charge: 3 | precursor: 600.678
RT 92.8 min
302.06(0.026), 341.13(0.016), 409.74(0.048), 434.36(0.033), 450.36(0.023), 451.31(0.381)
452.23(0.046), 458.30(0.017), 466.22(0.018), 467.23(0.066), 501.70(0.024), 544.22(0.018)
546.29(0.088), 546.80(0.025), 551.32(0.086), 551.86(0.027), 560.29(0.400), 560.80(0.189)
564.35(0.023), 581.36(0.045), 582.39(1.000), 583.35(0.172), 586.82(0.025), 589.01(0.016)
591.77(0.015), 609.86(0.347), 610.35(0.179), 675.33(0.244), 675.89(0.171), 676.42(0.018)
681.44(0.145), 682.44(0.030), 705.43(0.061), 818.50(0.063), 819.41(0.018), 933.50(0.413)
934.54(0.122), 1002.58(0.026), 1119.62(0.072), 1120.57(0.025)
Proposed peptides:
* (+304.21)-IGTEIDWVMK(+304.21)	99%
Calculated monoisotopic mass: 1799.0148 Da
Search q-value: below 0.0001
Source protein: Pup--protein ligase (pafA, A0ABY3WNA6)
Position in protein: 322-331
Residues whose order the peaks leave open: I1-E4
Peak labels: b5++ (409.74), y1 (451.31), y1 M+1 (452.23), b6++ (467.23), b7-H2O++ (551.32), b7++ (560.29), y2-H2O (564.35), y2 (582.39), y2 M+1 (583.35), b8++ (609.86), b9++ (675.33), y3 (681.44), y3 M+1 (682.44), b4 (705.43), b5 (818.50), b5 M+1 (819.41), b6 (933.50), b6 M+1 (934.54), b7 (1119.62), b7 M+1 (1120.57)

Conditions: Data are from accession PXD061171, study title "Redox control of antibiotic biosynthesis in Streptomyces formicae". Sample organism: Streptomyces formicae. The study examines how the formicamycin biosynthetic gene cluster in Streptomyces formicae is regulated by its pathway-specific regulators, including the redox-sensitive MarR-family repressor ForJ. Whole-cell proteomics compared wild type with a forJ deletion mutant grown on solid medium, using TMT16plex multiplexing with high-pH reversed-phase fractionation. The sample: material: whole-cell biomass; medium: SFM agar; time: 5 days growth. The peptides result from digestion with trypsin. Fragment spectra were generated by CID and measured on Orbitrap Eclipse. Low-resolution MS/MS; allow 0.5 m/z on fragment masses.